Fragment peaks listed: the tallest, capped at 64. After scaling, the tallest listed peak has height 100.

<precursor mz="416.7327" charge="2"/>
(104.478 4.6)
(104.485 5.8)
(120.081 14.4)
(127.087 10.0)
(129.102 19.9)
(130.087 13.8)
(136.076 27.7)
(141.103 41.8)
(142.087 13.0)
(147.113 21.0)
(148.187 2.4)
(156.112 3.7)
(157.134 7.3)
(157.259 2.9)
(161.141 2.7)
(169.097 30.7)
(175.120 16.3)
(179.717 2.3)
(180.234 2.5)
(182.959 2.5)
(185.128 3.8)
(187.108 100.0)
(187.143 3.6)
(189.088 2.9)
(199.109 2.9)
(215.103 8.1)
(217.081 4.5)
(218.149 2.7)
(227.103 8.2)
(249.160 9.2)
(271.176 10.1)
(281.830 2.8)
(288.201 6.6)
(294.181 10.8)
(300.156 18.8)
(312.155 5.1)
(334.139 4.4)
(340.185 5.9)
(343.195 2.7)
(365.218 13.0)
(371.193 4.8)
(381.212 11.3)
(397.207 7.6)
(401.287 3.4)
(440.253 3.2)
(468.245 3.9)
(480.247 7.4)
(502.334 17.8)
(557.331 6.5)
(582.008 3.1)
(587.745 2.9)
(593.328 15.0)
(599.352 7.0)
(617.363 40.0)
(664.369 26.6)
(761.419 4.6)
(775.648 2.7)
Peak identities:
120.081  immonium F
129.102  y1-H2O+
130.087  y1-NH3+
141.103  a2+
147.113  y1+
169.097  b2+
294.181  y2+
300.156  int. ALD
334.139  int. DAF
365.218  y3+
371.193  int. ALDA
381.212  y7++
397.207  int. PALD
440.253  a5+
468.245  b5+
480.247  y4+
593.328  y5+
664.369  y6+
761.419  y7+
Best match: APALDAFK - 99%
Calculated mass: 831.4491 Da | Error: +2.2 ppm | Explained intensity: 43% | Backbone bonds with an ion: 7 of 7 | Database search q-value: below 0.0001 | Protein: Pyruvate dehydrogenase E1 component (aceE, A0ABR4RFW5) | Species: Bordetella bronchiseptica | Order taken from the database: none

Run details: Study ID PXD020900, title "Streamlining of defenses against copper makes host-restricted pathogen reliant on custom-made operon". Sample organism: Bordetella bronchiseptica. Conditions of this sample: material: cells; medium: Stainer-Scholte medium. Protein digestion was performed with trypsin. The mass spectrometer used for acquisition was Q Exactive.